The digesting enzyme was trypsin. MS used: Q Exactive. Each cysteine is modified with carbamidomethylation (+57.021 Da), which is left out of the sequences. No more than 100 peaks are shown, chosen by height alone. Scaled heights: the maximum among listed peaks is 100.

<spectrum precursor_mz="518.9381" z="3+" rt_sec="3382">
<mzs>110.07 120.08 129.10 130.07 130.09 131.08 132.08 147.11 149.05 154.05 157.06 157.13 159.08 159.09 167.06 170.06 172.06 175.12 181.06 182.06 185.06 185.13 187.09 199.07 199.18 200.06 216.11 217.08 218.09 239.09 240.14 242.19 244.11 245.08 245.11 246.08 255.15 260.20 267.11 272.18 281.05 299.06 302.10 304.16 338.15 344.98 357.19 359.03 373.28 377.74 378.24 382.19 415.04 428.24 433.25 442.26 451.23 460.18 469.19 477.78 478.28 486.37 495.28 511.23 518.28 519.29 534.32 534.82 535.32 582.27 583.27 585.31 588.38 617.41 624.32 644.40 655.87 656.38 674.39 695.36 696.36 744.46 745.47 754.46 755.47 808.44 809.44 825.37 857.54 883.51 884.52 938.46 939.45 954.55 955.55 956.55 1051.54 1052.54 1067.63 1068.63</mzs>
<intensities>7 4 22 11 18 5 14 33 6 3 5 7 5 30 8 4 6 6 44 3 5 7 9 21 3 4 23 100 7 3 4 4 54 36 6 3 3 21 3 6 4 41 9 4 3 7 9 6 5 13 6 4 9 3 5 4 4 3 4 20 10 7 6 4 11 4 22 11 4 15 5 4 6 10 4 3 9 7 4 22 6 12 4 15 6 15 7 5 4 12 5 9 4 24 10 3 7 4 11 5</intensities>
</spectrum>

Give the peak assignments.
217.08 (a2), 244.11 (GW internal), 245.08 (b2), 147.11 (y1), 159.09 (immonium W), 954.55 (y8), 216.11 (GW-CO internal), 129.10 (y1-H2O), 534.32 (y9++), 260.20 (y2), 477.78 (y8++), 130.09 (y1-NH3), 754.46 (y6), 377.74 (y6++), 883.51 (y7), 534.82 (y9++ 13C), 1067.63 (y9), 955.55 (y8 13C), 478.28 (y8++ 13C), 617.41 (y5), 357.19 (GWL internal), 655.87 (y11++), 302.10 (b3), 157.13 (LA-CO internal), 110.07 (immonium H), 486.37 (y4), 218.09 (a2 13C), 185.13 (LA internal), 656.38 (y11++ 13C), 245.11 (GW internal 13C), 378.24 (y6++ 13C), 495.28 (HMLI internal), 755.47 (y6 13C), 373.28 (y3), 433.25 (y7-H2O++), 1068.63 (y9 13C), 884.52 (y7 13C), 442.26 (y7++), 469.19 (AEHM internal), 242.19 (y2-H2O), 511.23 (EHML internal), 451.23 (LAEH internal), 535.32 (y9++ 13C2), 382.19 (HML internal), 338.15 (AEH internal), 956.55 (y8 13C2), 246.08 (b2 13C), 267.11 (EH internal)

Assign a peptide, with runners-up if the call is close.
DEGWLAEHMLILK (very high)

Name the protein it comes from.
Phosphoenolpyruvate carboxykinase [GTP] (pckG, Q0RCJ7), residues 243 to 255.